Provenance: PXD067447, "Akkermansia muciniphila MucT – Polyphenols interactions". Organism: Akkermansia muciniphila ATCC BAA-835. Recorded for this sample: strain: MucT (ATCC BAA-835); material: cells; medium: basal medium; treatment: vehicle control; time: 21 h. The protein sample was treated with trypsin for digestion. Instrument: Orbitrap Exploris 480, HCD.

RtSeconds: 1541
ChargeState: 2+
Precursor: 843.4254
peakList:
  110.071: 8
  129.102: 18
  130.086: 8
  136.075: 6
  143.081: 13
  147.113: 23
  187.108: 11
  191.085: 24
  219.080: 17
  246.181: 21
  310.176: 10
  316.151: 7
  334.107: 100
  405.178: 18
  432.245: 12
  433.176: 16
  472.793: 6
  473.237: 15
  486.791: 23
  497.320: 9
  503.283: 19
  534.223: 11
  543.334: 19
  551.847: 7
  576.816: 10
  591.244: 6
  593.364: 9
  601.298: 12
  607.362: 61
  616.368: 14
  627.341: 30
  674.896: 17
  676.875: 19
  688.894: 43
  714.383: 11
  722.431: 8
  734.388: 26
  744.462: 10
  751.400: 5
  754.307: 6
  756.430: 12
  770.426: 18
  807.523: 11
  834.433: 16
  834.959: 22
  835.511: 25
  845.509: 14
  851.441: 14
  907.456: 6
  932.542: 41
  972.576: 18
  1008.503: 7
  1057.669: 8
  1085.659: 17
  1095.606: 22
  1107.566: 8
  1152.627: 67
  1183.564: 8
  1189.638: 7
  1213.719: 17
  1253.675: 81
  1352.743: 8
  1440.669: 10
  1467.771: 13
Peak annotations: 334.107 is b3+; 1253.675 is y12+; 1152.627 is y11+; 932.542 is y9+; 627.341 is y12++; 734.388 is y14++; 191.085 is a2+; 147.113 is y1+; 1095.606 is y10+; 246.181 is y2+; 676.875 is y13++; 503.283 is y5+; 405.178 is a4+; 129.102 is y1-H2O+; 219.080 is b2+; 433.176 is b4+; 616.368 is y6+; 845.509 is y8+; 1467.771 is y14+; 432.245 is y4+; 534.223 is b5+; 576.816 is y11++; 744.462 is y7+; 1440.669 is b14+; 130.086 is y1-NH3+; 1352.743 is y13+; 1183.564 is b11+; 316.151 is int(DVT); 136.075 is imm Y; 591.244 is b6+; 754.307 is b7+
Call: SMDVTGYSTKIAGEVK
How sure: 99%
Close rivals: none in contention
Bond coverage: 13 of 15
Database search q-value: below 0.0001
Species: Akkermansia muciniphila
Precursor neutral mass: 1684.836 Da
Residues whose order the peaks leave open: S1-M2, G13-E14
Another precursor seems to contribute: LRLNPQIHLQYYK [z=2] - 310.176 is y2+; 473.237 is y3+; 497.320 is b4+; 601.298 is y4+; 714.383 is y5+; 722.431 is b6+; 835.511 is b7+; 851.441 is y6+; 972.576 is b8+; 1085.659 is b9+; 1189.638 is y9+; 1213.719 is b10+